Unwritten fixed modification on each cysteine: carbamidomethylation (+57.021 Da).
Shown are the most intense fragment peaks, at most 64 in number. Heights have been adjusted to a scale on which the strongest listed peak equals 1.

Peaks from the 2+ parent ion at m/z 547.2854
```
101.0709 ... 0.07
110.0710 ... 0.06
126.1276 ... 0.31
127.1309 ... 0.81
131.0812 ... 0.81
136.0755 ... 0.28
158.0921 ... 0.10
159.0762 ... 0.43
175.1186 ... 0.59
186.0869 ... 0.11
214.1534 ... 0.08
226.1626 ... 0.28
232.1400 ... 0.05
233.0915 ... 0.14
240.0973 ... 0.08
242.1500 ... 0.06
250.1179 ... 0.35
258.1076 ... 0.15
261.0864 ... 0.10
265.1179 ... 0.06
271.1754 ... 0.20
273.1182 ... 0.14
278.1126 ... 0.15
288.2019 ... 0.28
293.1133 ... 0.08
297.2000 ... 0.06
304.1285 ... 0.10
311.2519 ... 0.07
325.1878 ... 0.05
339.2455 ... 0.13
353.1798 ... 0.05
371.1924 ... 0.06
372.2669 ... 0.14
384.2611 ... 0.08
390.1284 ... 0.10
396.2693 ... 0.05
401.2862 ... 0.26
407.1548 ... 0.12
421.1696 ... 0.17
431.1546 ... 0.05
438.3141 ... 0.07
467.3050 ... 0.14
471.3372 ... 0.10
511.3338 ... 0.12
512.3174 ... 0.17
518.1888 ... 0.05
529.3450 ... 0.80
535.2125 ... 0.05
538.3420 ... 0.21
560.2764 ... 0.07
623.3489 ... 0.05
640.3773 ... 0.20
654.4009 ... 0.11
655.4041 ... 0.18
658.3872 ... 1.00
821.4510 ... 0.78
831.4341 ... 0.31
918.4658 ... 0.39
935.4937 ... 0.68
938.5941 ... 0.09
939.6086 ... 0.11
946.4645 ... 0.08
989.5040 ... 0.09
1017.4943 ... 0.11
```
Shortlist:
- SANYEQILR, 99%
Calculated mass: 1092.5564 Da | Error: -0.1 ppm | Share of listed intensity explained: 68% | Backbone bonds with an ion: 7 of 8 | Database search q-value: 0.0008 | Species: Actinosynnema pretiosum | Neutral mass: 1092.556 Da | Residues the ladder does not order: S1-A2
Assignments: 101.0709 imm(Q) | 131.0812 a2 | 136.0755 imm(Y) | 158.0921 y1-NH3 | 159.0762 b2 | 175.1186 y1 | 186.0869 internal AN | 214.1534 internal QI-CO | 240.0973 internal EQ-H2O | 242.1500 internal QI | 250.1179 internal NY-CO | 258.1076 internal EQ | 265.1179 internal YE-CO | 271.1754 y2-NH3 | 273.1182 b3 | 278.1126 internal NY | 288.2019 y2 | 293.1133 internal YE | 353.1798 internal EQI-H2O | 371.1924 internal EQI | 384.2611 y3-NH3 | 401.2862 y3 | 407.1548 internal NYE | 421.1696 internal YEQ | 511.3338 y4-H2O | 512.3174 y4-NH3 | 529.3450 y4 | 535.2125 internal NYEQ | 640.3773 y5-H2O | 658.3872 y5 | 821.4510 y6 | 918.4658 y7-NH3 | 935.4937 y7 | 989.5040 y8-NH3

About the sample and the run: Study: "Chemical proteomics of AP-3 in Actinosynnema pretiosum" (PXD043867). This one is from Actinosynnema pretiosum. Digestion of the proteins employed trypsin. Mass spectrometer Orbitrap Fusion Lumos, fragmentation HCD.